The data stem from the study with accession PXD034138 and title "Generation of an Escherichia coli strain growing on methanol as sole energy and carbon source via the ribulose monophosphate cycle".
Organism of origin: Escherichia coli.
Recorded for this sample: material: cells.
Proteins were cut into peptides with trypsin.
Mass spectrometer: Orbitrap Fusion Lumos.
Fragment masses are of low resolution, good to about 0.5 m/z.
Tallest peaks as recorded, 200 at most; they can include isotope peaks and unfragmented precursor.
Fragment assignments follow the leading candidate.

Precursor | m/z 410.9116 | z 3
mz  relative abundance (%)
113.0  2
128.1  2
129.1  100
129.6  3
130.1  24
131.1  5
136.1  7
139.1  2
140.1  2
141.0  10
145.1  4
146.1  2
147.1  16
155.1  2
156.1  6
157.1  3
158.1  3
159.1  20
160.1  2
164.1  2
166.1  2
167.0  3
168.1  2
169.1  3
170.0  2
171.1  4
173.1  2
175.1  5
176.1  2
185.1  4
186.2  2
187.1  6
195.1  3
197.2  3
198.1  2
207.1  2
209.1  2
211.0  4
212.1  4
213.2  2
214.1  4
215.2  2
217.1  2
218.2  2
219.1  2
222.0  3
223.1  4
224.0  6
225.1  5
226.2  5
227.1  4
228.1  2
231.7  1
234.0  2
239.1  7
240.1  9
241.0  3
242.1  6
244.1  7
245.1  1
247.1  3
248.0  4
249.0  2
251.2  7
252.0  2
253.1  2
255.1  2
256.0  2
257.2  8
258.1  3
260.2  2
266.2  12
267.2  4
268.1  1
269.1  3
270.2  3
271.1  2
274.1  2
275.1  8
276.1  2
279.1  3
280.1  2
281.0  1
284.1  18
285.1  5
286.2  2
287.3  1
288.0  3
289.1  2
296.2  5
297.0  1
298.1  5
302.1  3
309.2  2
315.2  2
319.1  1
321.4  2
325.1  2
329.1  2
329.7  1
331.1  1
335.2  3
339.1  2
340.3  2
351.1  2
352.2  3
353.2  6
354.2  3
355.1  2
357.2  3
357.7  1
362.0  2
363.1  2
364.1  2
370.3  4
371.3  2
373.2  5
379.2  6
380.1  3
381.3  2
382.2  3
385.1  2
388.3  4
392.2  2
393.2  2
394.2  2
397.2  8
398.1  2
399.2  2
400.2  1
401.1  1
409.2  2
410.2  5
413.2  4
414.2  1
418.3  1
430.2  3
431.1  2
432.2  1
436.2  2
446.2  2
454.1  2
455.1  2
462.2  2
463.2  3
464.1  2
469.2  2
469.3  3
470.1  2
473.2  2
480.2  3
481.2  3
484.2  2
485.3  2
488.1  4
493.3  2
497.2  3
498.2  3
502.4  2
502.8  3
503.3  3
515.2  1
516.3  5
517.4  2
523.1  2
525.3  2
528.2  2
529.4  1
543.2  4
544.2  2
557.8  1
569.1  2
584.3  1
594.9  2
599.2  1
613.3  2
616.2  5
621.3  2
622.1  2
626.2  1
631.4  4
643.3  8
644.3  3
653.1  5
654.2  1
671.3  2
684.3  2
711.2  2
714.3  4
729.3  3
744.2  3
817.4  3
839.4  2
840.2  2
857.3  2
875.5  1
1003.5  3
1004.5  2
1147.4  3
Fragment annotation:
y1+ +K	147.1
y3+ +AG	275.1
y4+ +I	388.3
y10+	1003.5
y1-H2O+	129.1
y10+ 13C	1004.5
Peptide candidates:
* QVQAFIGVIAGK - weak
Observed mass: 1229.713 Da